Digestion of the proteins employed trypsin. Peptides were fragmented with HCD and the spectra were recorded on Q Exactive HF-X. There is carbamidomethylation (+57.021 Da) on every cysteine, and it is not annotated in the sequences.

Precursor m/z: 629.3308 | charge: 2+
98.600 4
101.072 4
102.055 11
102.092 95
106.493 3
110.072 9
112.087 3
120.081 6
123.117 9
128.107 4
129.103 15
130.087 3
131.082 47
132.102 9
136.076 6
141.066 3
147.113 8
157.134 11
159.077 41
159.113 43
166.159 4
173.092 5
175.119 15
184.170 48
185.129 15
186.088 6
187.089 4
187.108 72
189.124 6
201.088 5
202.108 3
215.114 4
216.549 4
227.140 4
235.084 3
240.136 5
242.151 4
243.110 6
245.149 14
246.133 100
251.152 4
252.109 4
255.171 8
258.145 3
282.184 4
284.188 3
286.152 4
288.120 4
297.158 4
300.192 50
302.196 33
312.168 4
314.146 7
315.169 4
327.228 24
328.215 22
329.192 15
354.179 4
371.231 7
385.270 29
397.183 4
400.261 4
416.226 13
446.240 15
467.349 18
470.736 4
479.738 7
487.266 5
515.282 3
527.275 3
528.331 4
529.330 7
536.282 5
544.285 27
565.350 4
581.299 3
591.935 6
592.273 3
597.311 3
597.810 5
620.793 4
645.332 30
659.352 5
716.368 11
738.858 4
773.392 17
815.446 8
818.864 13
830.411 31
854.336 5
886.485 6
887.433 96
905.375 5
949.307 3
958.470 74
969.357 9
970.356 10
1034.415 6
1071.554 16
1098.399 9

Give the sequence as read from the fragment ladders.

With a charge of 2+, the precursor at m/z 629.3308 amounts to 1256.647 Da as a neutral molecule.

We read the y series from the C-terminus, starting from water plus a proton (19.018):
y1 175.119: +156.101 = R
y3 329.192: +154.073 = a gap that could be G + P
y4 416.226: +87.034 = S
y5 487.266: +71.040 = A
y6 544.285: +57.019 = G
y7 645.332: +101.047 = T
y8 716.368: +71.036 = A
y9 773.392: +57.024 = G
y10 830.411: +57.019 = G
y11 887.433: +57.022 = G
y12 958.470: +71.037 = A
y13 1071.554: +113.084 = L/I
Last y ion to whole peptide (MH+): 186.10 = a gap that could be S + V

b ladder, starting at 1.007 for a proton, read from the N-terminus:
b2 187.108: +186.101 = a gap that could be S + V
b3 300.192: +113.084 = L/I
b4 371.231: +71.039 = A

Putting the steps together: [186.101 Da]LAGGGATGAS[154.073 Da]R. This is not a full sequence. I and L are not distinguished.

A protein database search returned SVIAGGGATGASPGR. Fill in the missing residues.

Gap 186.101 -> SV (186.100)
Gap 154.073 -> PG (154.074)
The peptide's calculated mass is 1256.647 Da.

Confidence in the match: very high
Ion assignments: y_1 = 175.119 | y_3 = 329.192 | y_4 = 416.226 | y_5 = 487.266 | y_6 = 544.285 | y_7 = 645.332 | y_8 = 716.368 | y_9 = 773.392 | y_10 = 830.411 | y_11 = 887.433 | y_12 = 958.470 | y_12^2 = 479.738 | y_13 = 1071.554 | y_13^2 = 536.282 | b_2 = 187.108 | b_3 = 300.192 | b_4 = 371.231 | y_2-NH3 = 215.114 | y_3-NH3 = 312.168 | y_12-H2O^2 = 470.736 | y_13-H2O^2 = 527.275 | b_3-H2O = 282.184 | a_2 = 159.113 | int(AGG) = 186.088 | int(IAG) = 242.151 | int(AGGG) = 243.110 | imm. R-NH3 = 112.087